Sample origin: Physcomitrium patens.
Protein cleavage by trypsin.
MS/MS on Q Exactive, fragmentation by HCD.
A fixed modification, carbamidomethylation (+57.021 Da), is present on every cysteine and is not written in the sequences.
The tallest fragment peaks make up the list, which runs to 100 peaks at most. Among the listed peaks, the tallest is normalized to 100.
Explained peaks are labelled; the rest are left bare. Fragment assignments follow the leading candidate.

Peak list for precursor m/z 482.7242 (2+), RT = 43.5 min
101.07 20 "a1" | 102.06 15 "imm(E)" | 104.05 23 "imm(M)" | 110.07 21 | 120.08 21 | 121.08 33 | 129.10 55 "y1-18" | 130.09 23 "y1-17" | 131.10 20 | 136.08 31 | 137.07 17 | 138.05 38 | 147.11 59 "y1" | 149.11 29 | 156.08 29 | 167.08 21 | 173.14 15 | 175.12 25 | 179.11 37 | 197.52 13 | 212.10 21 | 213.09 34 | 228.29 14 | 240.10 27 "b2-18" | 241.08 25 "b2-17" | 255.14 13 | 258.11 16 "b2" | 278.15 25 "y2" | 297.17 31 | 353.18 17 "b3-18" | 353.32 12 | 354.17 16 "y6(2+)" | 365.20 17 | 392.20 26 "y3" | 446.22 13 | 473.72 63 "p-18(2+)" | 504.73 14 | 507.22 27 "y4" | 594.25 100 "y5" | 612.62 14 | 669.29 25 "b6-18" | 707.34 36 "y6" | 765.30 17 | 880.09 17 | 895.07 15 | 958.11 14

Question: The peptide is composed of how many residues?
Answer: A total of 8 residues.

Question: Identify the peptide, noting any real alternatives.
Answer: {"QELSDNMK": 0.99}

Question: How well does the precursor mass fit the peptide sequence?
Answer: Compared with the calculated m/z (482.7238), the error amounts to +0.7 ppm.

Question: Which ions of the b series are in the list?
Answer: b2.

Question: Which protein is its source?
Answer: L-ascorbate peroxidase (LOC112285230, A9U1S4), residues 389 to 396.